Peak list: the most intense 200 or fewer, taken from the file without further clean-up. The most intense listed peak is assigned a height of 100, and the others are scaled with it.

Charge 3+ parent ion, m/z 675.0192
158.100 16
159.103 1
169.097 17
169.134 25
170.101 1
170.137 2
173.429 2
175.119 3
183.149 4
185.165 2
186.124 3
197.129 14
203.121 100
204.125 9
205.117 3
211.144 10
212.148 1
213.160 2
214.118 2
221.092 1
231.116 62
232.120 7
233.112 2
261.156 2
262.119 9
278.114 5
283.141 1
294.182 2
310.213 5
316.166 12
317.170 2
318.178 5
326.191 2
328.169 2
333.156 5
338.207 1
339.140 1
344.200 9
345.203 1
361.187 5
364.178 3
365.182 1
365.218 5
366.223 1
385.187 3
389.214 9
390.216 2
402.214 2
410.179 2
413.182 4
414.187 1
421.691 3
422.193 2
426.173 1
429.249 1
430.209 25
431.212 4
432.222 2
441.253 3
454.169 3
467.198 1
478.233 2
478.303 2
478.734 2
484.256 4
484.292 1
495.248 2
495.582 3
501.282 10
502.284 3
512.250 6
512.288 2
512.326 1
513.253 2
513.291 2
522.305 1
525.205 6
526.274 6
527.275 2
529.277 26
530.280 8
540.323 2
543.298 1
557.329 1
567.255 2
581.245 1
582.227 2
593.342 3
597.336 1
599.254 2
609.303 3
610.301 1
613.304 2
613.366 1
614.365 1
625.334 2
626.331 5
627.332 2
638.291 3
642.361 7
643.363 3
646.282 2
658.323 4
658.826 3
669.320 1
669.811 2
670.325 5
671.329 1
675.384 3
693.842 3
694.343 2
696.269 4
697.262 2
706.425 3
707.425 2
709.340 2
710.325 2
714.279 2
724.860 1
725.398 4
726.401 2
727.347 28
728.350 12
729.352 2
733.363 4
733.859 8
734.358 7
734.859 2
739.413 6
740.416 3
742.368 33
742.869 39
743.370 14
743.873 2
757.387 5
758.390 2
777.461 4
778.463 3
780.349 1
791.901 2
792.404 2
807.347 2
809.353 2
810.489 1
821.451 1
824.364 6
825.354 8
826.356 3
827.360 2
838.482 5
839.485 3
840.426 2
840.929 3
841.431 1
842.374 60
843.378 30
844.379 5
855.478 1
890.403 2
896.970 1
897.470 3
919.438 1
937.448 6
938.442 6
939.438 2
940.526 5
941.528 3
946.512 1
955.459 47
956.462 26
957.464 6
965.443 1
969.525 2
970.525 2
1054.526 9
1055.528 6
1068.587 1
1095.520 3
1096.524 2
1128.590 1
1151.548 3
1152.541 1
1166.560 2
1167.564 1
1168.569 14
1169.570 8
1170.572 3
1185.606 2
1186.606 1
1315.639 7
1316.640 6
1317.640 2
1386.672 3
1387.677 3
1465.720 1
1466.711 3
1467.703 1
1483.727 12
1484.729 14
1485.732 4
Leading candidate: MVLPVPAFNVIN(deam)GGSHAGNK
Reliability: firm, 99%
PTMs: deamidation on N12; Molecular formula: C90H143N25O26S; Observed mass: 2022.036 Da
Labelled peaks:
a2: 203.121
b2: 231.116
y9: 842.374
y10: 955.459
y15^2+ M+1: 742.869
y15^2+: 742.368
y9 M+1: 843.378
y8: 727.347
y10 M+1: 956.462
internal-PAFNV: 529.277
internal-PAFN: 430.209
internal-PV-CO: 169.134
internal-PA: 169.097
y15^2+ M+2: 743.370
y15 M+1: 1484.729
internal-PV: 197.129
y12: 1168.569
y15: 1483.727
internal-PAF: 316.166
y8 M+1: 728.350
internal-LP: 211.144
a2 M+1: 204.125
b3: 344.200
y4: 389.214
y11: 1054.526
internal-FN: 262.119
internal-PAFNV M+1: 530.280
y15-NH3^2+: 733.859
y9-NH3: 825.354
y12 M+1: 1169.570
b2 M+1: 232.120
y15-NH3^2+ M+1: 734.358
internal-PAFNVI: 642.361
y13: 1315.639
y11 M+1: 1055.528
y10-H2O: 937.448
y5: 526.274
y10 M+2: 957.464
y13 M+1: 1316.640
y9-H2O: 824.364
internal-PVPA: 365.218
internal-PVPAFN: 626.331
y9 M+2: 844.379
y7: 670.325
internal-FNV: 361.187
internal-VLP: 310.213
y3: 318.178
internal-AFN: 333.156
y9-NH3^2+: 413.182
internal-LP-CO: 183.149
y15 M+2: 1485.732
y13^2+: 658.323
internal-PAFN M+1: 431.212
y15-H2O^2+: 733.363
y9^2+: 421.691
a9: 941.528
y13^2+ M+1: 658.826
y12-NH3: 1151.548
y17^2+ M+1: 840.929
y12 M+2: 1170.572
y9-NH3 M+1: 826.356
y14: 1386.672
y8^2+: 364.178
y14^2+: 693.842
y18^2+ M+1: 897.470
internal-NV-CO: 186.124
y14 M+1: 1387.677
b4: 441.253
y15-NH3: 1466.711
internal-PAFNVI M+1: 643.363
internal-PV-CO M+1: 170.137
y15^2+ M+3: 743.873
internal-PVPAF: 512.288
y8 M+2: 729.352
y6: 613.304
internal-PAF M+1: 317.170
y10^2+: 478.233
internal-VL-CO: 185.165
y16^2+ M+1: 792.404
y9-NH3 M+2: 827.360
b9: 969.525
b3-H2O: 326.191
b9 M+1: 970.525
y10^2+ M+1: 478.734
y8-H2O: 709.340
internal-NV: 214.118
y4 M+1: 390.216
internal-AFNV: 432.222
y16^2+: 791.901
y8-NH3: 710.325
y5 M+1: 527.275
y14^2+ M+1: 694.343
y17^2+: 840.426
internal-PVPAFN M+1: 627.332
y15-NH3^2+ M+2: 734.859
b5: 540.323
y9^2+ M+1: 422.193
y13 M+2: 1317.640
internal-PVP: 294.182
y2: 261.156
internal-VL: 213.160
y17^2+ M+2: 841.431
y18^2+: 896.970
internal-LP M+1: 212.148
internal-PVPA M+1: 366.223
internal-PA M+1: 170.101
b3 M+1: 345.203
y7 M+1: 671.329
b5-H2O: 522.305
b8: 855.478
y19^2+: 946.512
y15-H2O: 1465.720
internal-GGSH: 339.140
b10: 1068.587
a5: 512.326
y15-NH3 M+1: 1467.703

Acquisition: Cleavage enzyme: trypsin. Acquired on Orbitrap Fusion with HCD.